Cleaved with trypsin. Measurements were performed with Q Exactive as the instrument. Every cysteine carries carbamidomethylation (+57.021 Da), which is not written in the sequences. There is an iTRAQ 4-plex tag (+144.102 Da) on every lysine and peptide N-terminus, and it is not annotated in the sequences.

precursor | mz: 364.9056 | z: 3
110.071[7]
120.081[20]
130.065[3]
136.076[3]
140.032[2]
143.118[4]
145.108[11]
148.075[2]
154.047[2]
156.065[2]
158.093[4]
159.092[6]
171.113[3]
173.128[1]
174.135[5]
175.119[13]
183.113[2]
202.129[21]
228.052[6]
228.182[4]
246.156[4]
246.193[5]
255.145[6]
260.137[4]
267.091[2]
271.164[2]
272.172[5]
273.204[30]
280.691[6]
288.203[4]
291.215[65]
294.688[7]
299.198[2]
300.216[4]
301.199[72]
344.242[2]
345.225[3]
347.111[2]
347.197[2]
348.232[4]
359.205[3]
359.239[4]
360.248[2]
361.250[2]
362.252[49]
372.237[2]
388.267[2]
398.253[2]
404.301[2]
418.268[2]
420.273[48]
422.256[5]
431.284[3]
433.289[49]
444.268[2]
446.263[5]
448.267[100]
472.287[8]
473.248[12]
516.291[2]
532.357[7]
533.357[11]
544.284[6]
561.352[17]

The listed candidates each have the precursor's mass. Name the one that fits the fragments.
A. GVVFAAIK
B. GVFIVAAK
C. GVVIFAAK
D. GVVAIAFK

The answer is B. Ion types: b and y; matched: 4 for A, 8 for B, 5 for C and 3 for D.

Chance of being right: 0.99
Assigned peaks:
291.215: y1
362.252: y2
433.289: y3
532.357: y4
202.129: b1
301.199: b2
448.267: b3
561.352: b4
344.242: y2-H2O
345.225: y2-NH3
174.135: a1
273.204: a2
420.273: a3
533.357: a4
143.118: VA-CO internal
171.113: VA internal
120.081: F immonium
145.108: tag ion